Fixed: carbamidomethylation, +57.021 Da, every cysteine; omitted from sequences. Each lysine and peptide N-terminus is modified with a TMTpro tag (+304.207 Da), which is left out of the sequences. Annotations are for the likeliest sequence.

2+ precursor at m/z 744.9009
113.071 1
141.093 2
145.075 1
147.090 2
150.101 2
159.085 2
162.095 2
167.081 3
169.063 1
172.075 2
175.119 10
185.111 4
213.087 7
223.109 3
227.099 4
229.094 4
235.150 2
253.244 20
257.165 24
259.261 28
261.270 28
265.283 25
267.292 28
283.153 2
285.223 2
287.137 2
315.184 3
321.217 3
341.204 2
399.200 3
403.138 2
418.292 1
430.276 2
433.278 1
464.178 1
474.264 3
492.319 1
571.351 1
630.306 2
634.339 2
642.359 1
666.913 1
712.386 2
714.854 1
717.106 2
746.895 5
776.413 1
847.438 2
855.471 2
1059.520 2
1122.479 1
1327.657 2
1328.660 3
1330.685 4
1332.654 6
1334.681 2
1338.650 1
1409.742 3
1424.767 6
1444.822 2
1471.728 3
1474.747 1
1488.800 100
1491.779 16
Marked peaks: 175.119 (y1+ +R) | 430.276 (y4+ +LAA) | 642.359 (y6+ +PD) | 855.471 (y9+ +AAA) | 634.339 (b3+ +EEA) | 776.413 (b5+ +AA) | 1059.520 (b8+ +APD) | 1488.800 (p+)
Putative peptide: EEAAAAPDLAAR - 90%
Modifications: only the fixed ones
Precursor error: -2.2 ppm
Matched intensity: 29%
Residues whose order the peaks leave open: E1-A3, P7-D8, L9-A11

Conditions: Source species: Cricetulus griseus. Conditions of this sample: run type: fraction series; strain: CHO-K1 GS; material: cells; extract: tryptic peptides, high pH reversed-phase fraction; fraction: fraction 1. Digestion: trypsin. Measured on timsTOF Pro.